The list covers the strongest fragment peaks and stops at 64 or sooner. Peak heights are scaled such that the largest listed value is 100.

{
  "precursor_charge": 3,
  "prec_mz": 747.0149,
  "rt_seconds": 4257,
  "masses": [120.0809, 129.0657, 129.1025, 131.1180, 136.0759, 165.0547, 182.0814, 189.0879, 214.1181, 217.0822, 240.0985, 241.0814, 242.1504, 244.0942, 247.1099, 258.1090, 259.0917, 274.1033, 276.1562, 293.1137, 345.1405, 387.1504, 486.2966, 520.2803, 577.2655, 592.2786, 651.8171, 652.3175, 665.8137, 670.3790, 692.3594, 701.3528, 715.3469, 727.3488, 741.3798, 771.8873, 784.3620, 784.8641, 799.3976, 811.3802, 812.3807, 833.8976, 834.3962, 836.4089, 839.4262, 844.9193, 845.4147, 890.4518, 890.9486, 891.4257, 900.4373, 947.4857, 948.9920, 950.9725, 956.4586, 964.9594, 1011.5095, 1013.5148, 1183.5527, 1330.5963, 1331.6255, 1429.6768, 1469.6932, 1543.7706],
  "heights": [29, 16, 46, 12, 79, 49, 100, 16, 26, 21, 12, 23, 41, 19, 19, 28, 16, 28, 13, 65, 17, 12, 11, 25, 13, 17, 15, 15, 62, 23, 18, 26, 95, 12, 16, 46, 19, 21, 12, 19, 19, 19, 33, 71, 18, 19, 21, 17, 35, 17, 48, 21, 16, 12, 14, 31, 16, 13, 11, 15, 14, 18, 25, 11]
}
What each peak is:
mz,ion
182.0814,y1+
242.1504,b2+
1183.5527,b9+
592.2786,b9++
665.8137,b10++
1429.6768,b11+
715.3469,b11++
771.8873,b12++
836.4089,b13++
900.4373,b14++
964.9594,b15++
293.1137,y2-H2O+
240.0985,int EQ-H2O
241.0814,int EE-H2O
258.1090,int EQ
259.0917,int EE
387.1504,int EQE
120.0809,immonium F
136.0759,immonium Y
Candidate: LQQFFNHHMFVLEQEEY
Est. probability: 99%
Elemental formula: C104H143N25O29S; Precursor error: +1.1 ppm; Intensity explained: 48%; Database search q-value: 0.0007; Precursor neutral mass: 2238.023 Da; Peptide ends: one end was not made by the enzyme; Stretches of unproven order: L1-Q2, Q3-M9

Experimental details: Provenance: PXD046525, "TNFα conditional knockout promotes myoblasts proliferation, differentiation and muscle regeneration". Species sampled: Mus musculus. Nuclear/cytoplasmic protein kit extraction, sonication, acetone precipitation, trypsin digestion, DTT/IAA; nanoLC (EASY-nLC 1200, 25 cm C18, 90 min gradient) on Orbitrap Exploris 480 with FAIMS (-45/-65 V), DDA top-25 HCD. Sample details: material: primary myoblasts; genotype: floxed control (Tnf flox); time: 2 days differentiation; extract: nuclear protein fraction. The proteins were cleaved with trypsin. Mass spectrometer: Orbitrap Exploris 480. Fragmentation method: HCD.